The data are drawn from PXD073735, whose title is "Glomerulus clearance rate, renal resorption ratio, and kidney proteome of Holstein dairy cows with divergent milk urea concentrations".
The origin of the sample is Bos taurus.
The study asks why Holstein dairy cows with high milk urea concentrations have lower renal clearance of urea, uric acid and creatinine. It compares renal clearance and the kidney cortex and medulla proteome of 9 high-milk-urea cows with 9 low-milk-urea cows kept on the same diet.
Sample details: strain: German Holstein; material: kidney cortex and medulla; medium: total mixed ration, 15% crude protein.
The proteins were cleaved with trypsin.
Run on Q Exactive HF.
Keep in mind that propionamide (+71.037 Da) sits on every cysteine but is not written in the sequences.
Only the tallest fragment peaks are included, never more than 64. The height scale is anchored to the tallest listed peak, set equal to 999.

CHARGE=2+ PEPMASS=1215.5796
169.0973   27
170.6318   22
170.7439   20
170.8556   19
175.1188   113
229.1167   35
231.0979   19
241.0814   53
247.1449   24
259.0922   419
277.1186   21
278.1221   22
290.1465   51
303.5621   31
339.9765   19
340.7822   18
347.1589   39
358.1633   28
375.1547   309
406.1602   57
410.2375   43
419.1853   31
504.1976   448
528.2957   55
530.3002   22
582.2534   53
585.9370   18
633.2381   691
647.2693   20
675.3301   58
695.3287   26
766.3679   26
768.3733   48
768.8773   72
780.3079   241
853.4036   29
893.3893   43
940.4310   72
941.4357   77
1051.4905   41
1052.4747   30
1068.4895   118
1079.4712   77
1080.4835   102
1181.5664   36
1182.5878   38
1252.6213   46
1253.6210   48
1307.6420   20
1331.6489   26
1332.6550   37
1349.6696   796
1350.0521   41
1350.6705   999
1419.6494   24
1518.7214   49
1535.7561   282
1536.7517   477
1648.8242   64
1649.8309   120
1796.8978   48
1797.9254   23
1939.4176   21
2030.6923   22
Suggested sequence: unassigned
Neutral mass: 2429.145 Da